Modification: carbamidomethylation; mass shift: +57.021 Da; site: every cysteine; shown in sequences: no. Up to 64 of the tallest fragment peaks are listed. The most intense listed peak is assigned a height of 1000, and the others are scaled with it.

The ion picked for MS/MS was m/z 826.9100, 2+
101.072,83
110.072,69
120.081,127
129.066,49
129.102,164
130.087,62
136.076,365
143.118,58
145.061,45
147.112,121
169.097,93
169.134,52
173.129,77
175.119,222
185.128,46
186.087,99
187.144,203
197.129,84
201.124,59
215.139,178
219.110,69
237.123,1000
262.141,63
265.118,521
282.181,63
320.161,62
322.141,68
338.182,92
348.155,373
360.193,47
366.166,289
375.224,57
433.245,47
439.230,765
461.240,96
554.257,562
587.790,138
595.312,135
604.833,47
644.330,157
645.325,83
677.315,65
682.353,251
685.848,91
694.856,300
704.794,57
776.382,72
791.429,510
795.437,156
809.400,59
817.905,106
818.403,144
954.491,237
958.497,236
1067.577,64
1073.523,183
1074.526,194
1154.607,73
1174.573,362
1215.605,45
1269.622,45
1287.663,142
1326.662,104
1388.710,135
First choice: TYTLTDYLKN(+0.98)TYR 0.99
Mods: deamidation on N10
Elemental formula: C75H113N17O25
Precursor mass error: -2.4 ppm
Intensity explained: 70%
From protein: Dipeptidyl peptidase 4 (DPP4, P27487)
Taxon: Homo sapiens
Residues whose order the peaks leave open: none
Annotated peaks:
immonium Y 136.076
y1+ 175.119
int TL-CO 187.144
int TL-H2O 197.129
int TL 215.139
a2+ 237.123
b2+ 265.118
y2+ 338.182
b3-H2O+ 348.155
b3+ 366.166
y3+ 439.230
b4-H2O+ 461.240
y4+ 554.257
y9++ 587.790
y10++ 644.330
b6-H2O+ 677.315
y5+ 682.353
y11-H2O++ 685.848
y11++ 694.856
y12++ 776.382
y6+ 795.437
precursor-H2O++ 817.905
precursor-NH3++ 818.403
y7+ 958.497
y8+ 1073.523
y8+ M+1 1074.526
y9+ 1174.573
y10+ 1287.663
y11+ 1388.710

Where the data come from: Source organism: Homo sapiens. The sample: material: prostate tissue, formalin-fixed paraffin-embedded; method: Super-SILAC spike-in standard, SAX fractionation, Q Exactive; extract: whole cell protein extract, FASP digest. Peptides were generated by digestion with trypsin. These are HCD spectra.